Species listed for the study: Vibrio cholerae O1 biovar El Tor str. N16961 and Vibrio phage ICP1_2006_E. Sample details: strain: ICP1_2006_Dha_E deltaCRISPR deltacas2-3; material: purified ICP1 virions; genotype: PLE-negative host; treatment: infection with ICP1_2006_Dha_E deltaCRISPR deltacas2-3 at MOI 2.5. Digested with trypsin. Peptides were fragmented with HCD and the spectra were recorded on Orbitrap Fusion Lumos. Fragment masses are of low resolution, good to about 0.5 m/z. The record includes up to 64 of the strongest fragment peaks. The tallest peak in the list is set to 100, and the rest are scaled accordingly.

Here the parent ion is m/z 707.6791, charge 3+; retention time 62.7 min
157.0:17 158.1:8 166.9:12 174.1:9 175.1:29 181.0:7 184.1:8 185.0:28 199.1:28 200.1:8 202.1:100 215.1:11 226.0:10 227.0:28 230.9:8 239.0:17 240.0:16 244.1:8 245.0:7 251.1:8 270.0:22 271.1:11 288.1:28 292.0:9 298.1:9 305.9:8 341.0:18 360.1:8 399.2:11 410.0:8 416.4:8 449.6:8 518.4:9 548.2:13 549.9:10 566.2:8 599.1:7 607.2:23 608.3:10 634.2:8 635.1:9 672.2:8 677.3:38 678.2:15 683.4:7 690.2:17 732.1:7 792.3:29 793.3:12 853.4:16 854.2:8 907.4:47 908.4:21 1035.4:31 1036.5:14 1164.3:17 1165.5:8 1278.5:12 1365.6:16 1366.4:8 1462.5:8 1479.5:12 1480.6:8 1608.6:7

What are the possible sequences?
SNITPENSNEKDDEFIIR
Probability correct: 99%

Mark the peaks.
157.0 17 y1-H2O
158.1 8 none
166.9 12 none
174.1 9 a2
175.1 29 y1
181.0 7 none
184.1 8 none
185.0 28 b2-NH3
199.1 28 none
200.1 8 none
202.1 100 b2
215.1 11 none
226.0 10 none
227.0 28 none
230.9 8 none
239.0 17 none
240.0 16 none
244.1 8 none
245.0 7 none
251.1 8 none
270.0 22 y2-H2O
271.1 11 none
288.1 28 y2
292.0 9 none
298.1 9 b3-NH3
305.9 8 none
341.0 18 none
360.1 8 none
399.2 11 none
410.0 8 none
416.4 8 none
449.6 8 none
518.4 9 y8++
548.2 13 y4
549.9 10 none
566.2 8 none
599.1 7 none
607.2 23 none
608.3 10 none
634.2 8 none
635.1 9 none
672.2 8 none
677.3 38 y5
678.2 15 y5 13C
683.4 7 y11++
690.2 17 none
732.1 7 none
792.3 29 y6
793.3 12 y6 13C
853.4 16 y14++
854.2 8 none
907.4 47 y7
908.4 21 y7 13C
1035.4 31 y8
1036.5 14 y8 13C
1164.3 17 none
1165.5 8 none
1278.5 12 y10
1365.6 16 y11
1366.4 8 y11 13C
1462.5 8 none
1479.5 12 y12
1480.6 8 y12 13C
1608.6 7 y13

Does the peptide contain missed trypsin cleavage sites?
Yes; the enzyme missed 1, after K11.